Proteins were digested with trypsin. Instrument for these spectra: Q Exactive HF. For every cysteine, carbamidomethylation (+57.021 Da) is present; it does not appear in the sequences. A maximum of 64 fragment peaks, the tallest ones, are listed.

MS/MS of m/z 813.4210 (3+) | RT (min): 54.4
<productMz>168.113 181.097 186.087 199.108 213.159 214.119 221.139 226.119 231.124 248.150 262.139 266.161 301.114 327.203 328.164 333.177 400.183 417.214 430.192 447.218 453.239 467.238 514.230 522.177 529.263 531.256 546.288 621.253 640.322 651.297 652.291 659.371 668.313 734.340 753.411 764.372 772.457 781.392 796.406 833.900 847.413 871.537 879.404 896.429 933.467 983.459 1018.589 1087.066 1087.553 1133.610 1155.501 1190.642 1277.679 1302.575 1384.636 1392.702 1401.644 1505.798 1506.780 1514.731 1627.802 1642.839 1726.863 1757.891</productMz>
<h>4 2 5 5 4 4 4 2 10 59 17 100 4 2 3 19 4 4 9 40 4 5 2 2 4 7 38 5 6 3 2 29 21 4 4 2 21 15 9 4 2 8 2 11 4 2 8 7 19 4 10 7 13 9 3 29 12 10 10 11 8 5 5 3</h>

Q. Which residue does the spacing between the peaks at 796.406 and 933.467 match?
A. They sit 137.061 apart, and that matches histidine (H) (residue mass 137.059).

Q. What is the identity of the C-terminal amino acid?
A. That is lysine (K).

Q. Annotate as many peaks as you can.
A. internal-PT-H2O = 181.097; internal-AN = 186.087; internal-PT = 199.108; internal-VI = 213.159; internal-VN = 214.119; b2-H2O = 248.150; y2 = 262.139; b2 = 266.161; internal-NAD = 301.114; internal-KPT = 327.203; y3 = 333.177; internal-VNAD = 400.183; internal-PTFA = 417.214; y4-NH3 = 430.192; y4 = 447.218; b8^2+ = 467.238; y5-NH3 = 529.263; internal-PTFAN = 531.256; y5 = 546.288; y6 = 659.371; internal-PTFANH = 668.313; y7 = 772.457; b7 = 796.406; b15^2+ = 833.900; b8 = 933.467; y9 = 1018.589; y10 = 1133.610; y11 = 1190.642; y12 = 1277.679; y13 = 1392.702; y14 = 1505.798; y15 = 1642.839

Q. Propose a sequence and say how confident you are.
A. HKPTFANHIDSGDFVIIVNADK
Confidence in the match: 0.99
Next best: nothing close

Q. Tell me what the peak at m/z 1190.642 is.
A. The signal at m/z 1190.642 corresponds to y11, namely the last 11 residues (GDFVIIVNADK), charge 1+.